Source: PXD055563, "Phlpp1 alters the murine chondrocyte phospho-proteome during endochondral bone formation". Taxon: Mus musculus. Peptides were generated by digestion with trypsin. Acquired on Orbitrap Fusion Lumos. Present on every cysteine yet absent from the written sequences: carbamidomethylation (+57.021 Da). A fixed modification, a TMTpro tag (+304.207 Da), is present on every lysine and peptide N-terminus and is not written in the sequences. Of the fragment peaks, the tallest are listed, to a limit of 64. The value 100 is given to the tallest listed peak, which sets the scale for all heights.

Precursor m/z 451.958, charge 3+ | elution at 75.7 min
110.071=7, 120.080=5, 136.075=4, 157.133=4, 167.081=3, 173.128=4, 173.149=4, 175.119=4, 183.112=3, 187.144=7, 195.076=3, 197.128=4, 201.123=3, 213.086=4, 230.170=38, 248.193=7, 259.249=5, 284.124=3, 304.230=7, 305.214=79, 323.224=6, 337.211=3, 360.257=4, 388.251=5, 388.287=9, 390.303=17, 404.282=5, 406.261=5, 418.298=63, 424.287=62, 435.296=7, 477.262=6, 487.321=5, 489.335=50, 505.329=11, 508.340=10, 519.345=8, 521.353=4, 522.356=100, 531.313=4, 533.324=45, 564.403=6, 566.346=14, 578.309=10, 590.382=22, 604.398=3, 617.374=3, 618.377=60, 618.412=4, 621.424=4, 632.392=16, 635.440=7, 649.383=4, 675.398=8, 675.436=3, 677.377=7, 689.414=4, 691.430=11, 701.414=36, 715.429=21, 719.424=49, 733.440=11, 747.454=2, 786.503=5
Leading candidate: LAETLAK
P(correct): 0.60
Could also be: IDVTVAK (0.30)
The evidence is split between these peptides.
Fragment ions, taking the likeliest candidate:
522.356 y2
305.214 tag ion
418.298 b1
618.377 b3
489.335 b2
719.424 b4
701.414 b4-H2O
590.382 a3
390.303 a1
505.329 y2-NH3
691.430 a4
635.440 y3
618.412 y3-NH3